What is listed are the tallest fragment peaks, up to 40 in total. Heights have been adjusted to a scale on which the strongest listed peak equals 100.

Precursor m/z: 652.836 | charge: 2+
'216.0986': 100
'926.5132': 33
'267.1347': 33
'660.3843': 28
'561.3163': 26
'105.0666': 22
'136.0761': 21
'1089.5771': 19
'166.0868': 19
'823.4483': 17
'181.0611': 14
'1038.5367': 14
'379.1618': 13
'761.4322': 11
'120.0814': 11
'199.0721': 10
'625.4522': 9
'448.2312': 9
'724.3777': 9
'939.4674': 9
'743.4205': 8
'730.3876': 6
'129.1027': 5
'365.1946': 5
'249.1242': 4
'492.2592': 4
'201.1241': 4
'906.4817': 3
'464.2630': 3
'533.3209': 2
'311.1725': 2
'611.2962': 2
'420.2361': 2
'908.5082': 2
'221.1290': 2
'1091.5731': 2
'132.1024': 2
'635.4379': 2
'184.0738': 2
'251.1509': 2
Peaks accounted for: imm F = 120.0814, imm Y = 136.0761, y1 = 166.0868, b2-17 = 199.0721, internal VT = 201.1241, b2 = 216.0986, y2-18 = 249.1242, internal HL = 251.1509, y2 = 267.1347, internal PVN = 311.1725, internal NHL = 365.1946, b3 = 379.1618, internal PVNH = 448.2312, internal VNHL = 464.2630, internal PVNHL = 561.3163, internal PVNHLV = 660.3843, y6 = 730.3876, y8-18 = 908.5082, y8 = 926.5132, b8 = 939.4674, b9 = 1038.5367, y9 = 1089.5771
Assignment: SQYPVNHLVTF
Confidence in the match: 99%
Modified residues: none
Molecular formula: C61H89N15O17
Calculated mass: 1303.6561 Da
Explained intensity: 76%
Bonds covered: 6 of 10
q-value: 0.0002
Taxon: Homo sapiens
Observed mass: 1303.657 Da
Order taken from the database: S1-Q2, P4-V5, N6-L8

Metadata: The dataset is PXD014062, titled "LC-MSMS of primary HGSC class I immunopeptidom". The analysed material came from Homo sapiens. Sample details: material: ovarian tumor tissue; clinical group: high-grade serous ovarian carcinoma; extract: MHC class I immunoprecipitated peptides (W6/32). Enzyme field: none; sample not digested. Spectra from Q Exactive HF.